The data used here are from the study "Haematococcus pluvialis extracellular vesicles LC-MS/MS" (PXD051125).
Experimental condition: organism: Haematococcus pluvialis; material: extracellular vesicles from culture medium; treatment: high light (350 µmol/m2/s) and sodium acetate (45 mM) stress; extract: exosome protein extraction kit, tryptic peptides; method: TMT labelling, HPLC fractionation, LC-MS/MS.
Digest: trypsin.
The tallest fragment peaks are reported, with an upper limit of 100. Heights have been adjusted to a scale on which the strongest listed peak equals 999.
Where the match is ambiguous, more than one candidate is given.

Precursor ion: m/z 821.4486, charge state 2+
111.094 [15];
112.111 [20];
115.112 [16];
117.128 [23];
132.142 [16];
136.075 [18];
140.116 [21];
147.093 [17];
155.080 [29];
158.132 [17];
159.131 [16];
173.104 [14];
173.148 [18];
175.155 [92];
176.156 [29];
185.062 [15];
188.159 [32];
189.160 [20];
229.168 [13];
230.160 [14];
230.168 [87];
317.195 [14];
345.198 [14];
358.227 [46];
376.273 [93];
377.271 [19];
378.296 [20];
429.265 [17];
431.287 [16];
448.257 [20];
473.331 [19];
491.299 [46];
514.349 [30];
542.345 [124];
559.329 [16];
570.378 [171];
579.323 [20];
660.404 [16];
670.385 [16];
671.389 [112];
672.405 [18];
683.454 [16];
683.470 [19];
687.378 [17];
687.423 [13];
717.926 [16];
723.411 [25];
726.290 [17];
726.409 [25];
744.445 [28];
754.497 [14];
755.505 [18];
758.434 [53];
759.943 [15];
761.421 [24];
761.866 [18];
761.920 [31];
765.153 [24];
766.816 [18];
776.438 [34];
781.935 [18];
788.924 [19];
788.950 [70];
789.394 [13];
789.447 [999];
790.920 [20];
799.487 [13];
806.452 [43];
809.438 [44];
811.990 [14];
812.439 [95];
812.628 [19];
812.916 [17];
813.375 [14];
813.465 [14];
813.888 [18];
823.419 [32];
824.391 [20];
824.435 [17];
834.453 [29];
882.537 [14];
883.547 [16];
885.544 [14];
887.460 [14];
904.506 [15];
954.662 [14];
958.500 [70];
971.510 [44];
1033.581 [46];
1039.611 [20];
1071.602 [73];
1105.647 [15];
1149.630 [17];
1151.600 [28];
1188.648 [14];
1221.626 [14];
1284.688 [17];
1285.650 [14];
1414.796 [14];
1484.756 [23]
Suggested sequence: (tmt)-QAIEYGM(ox)IDK(tmt)
Est. probability: 99%
Modified residues: a TMT 6/10/11-plex tag on the N-terminus, oxidation on M7 and a TMT 6/10/11-plex tag on K10
Molecular formula: C67[13C]8H122N14[15N]2O22S
Calculated monoisotopic mass: 1640.8849 Da
Explained intensity: 48%
Protein match: ATP-dependent Clp protease proteolytic subunit (HaLaN_08009, A0A699YSY9)
Position in protein: 149-158
Measured neutral mass: 1640.883 Da
Residues whose order the peaks leave open: G6-I8
Marked peaks: y1 at 376.27 | y2 at 491.30 | y6 at 971.51 | y9 at 1284.69 | b1 at 358.23 | b2 at 429.27 | b3 at 542.35 | b4 at 671.39 | b5 at 834.45 | b8 at 1151.60 | y4-CH4SO at 687.42 | y5-CH4SO at 744.45 | y8-CH4SO at 1149.63 | a3 at 514.35 | precursor-CH4SO²⁺ at 789.45 | precursor-H2O²⁺ at 812.44 | immonium Y at 136.08 | intact tag at 230.17